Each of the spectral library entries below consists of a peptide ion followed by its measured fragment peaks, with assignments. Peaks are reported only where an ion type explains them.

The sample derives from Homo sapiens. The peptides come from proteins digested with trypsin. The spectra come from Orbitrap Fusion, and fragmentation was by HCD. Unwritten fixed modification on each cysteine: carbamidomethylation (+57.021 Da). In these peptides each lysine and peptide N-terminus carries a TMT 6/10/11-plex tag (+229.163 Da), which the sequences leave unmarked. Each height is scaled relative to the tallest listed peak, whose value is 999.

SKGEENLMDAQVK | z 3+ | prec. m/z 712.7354
230.170;999 cleaved tag
376.275;635 y1
430.764;75 b4++
475.342;202 y2
495.287;149 b5++
552.307;470 b6++
603.402;109 y3
608.851;212 b7++
674.449;213 b2
731.883;357 b9++
767.404;88 b10++
789.467;202 y5
831.427;72 b11++
920.501;162 y6
1103.599;79 b6
Chance of being right: 99%

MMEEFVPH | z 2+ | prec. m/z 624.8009
120.081;622 immonium F
156.077;908 y1
230.170;577 cleaved tag
235.119;689 y2-H2O
253.129;588 y2
361.208;133 b1
492.248;127 b2
621.289;280 b3
750.335;999 b4
869.409;335 a5
897.405;516 b5
Chance of being right: 99%

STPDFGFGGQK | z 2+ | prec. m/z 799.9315
120.080;69 immonium F
213.086;68 int. PD
230.170;999 cleaved tag
289.206;104 a1
317.201;305 b1
376.275;272 y1
390.254;215 a2
400.234;52 b2-H2O
418.249;287 b2
504.333;69 y2
561.354;114 y3
618.375;213 y4
630.327;363 b4
765.443;91 y5
777.399;75 b5
822.466;192 y6
834.420;82 b6
953.493;62 a7
969.533;280 y7
981.483;56 b7
1084.559;55 y8
1095.531;44 b9
1181.611;311 y9
1282.660;65 y10
Chance of being right: 99%